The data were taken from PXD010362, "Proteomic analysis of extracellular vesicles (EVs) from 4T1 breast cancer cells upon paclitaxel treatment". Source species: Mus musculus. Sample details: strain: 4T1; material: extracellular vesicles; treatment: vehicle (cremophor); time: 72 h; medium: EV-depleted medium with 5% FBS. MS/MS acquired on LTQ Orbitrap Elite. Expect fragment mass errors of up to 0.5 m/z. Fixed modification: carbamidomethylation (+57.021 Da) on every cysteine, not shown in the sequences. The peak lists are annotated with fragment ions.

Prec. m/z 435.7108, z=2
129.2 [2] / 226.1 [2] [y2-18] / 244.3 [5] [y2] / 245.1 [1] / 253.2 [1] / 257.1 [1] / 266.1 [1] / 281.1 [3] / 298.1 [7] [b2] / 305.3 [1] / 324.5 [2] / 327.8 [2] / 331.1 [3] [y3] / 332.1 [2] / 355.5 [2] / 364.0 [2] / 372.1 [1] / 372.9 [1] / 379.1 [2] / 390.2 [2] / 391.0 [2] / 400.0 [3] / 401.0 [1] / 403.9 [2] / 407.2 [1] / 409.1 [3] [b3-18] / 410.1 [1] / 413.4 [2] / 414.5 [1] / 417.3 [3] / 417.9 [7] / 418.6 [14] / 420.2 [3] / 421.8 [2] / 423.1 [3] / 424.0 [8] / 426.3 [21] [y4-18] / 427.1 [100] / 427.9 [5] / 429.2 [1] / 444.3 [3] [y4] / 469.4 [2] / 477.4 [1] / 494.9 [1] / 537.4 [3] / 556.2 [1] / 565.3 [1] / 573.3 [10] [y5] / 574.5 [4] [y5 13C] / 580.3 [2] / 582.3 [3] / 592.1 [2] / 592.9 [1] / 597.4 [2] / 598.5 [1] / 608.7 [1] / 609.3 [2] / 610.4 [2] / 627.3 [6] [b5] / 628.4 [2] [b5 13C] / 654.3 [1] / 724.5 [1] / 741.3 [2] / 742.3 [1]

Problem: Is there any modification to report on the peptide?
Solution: Nope.

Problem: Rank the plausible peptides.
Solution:
1. CHELSPK	very high

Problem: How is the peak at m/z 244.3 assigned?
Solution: m/z 244.3 is labelled y2, which refers to the last 2 residues (PK), charge 1+.

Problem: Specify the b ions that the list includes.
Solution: b2 and b5.